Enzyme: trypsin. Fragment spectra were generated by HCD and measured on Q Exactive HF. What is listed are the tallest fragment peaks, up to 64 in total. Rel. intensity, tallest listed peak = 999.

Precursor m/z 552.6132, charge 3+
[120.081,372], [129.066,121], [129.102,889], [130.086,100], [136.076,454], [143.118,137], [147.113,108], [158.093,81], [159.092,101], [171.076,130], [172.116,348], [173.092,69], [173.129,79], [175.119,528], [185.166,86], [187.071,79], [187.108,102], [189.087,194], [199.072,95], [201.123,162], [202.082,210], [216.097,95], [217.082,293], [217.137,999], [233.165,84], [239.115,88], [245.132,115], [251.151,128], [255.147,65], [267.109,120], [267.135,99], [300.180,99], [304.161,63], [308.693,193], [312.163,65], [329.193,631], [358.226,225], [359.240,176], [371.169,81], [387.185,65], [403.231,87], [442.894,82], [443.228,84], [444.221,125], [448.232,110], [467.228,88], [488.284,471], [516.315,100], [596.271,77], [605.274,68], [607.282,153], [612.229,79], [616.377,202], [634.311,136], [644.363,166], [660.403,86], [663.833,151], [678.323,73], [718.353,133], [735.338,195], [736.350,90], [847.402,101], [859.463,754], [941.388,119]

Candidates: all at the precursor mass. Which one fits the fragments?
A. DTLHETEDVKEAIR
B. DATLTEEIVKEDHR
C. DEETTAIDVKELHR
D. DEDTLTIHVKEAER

DTLHETEDVKEAIR, option A.

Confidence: 0.99
Assignments:
y1-NH3+: 158.09
y1+: 175.12
a2+: 189.09
b2-H2O+: 199.07
b2+: 217.08
y5-NH3++: 300.18
y5++: 308.69
y6++: 358.23
y3+: 359.24
y11+++: 442.89
y11+++ isotope: 443.23
b4+: 467.23
y4+: 488.28
b5+: 596.27
y5+: 616.38
y11++: 663.83
b8+: 941.39